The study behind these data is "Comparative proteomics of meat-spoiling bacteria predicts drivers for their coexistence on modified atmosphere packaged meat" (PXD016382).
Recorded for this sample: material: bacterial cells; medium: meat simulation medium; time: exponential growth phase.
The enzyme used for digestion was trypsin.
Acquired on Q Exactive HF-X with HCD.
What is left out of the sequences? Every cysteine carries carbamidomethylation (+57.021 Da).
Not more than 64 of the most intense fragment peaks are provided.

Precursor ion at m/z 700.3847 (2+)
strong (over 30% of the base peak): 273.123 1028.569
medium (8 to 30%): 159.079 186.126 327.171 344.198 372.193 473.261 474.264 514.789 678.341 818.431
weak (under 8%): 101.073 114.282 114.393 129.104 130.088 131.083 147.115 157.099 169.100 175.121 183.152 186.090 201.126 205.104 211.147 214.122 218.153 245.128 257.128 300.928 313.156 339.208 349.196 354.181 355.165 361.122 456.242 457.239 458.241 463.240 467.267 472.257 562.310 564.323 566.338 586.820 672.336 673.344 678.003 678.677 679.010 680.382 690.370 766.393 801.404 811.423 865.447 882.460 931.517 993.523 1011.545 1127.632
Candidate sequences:
- SANVPIQQVNMAK (almost certain)
Modifications: none
Calculated mass: 1398.7289 Da
Precursor mass error: +18.5 ppm
Intensity explained: 78%
Cleavages seen: 11 of 12
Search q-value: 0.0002
Precursor neutral mass: 1398.755 Da
Stretches of unproven order: S1-A2
Peak identities: 101.073 = Imm-Q; 129.104 = y1-H2O; 130.088 = y1-NH3; 131.083 = a2; 147.115 = y1; 159.079 = b2; 183.152 = int. PI-CO; 186.090 = int. AN; 186.126 = int. NV-CO; 201.126 = y2-NH3; 211.147 = int. PI; 214.122 = int. NV; 218.153 = y2; 245.128 = a3; 257.128 = int. QQ; 273.123 = b3; 339.208 = int. PIQ; 344.198 = a4; 349.196 = y3; 354.181 = b4-H2O; 355.165 = b4-NH3; 372.193 = b4; 463.240 = y4; 467.267 = int. PIQQ; 514.789 = y9++; 562.310 = y5; 564.323 = y10++; 566.338 = int. PIQQV; 673.344 = y6-NH3; 680.382 = int. PIQQVN; 690.370 = y6; 801.404 = y7-NH3; 818.431 = y7; 931.517 = y8; 1011.545 = y9-NH3; 1028.569 = y9; 1127.632 = y10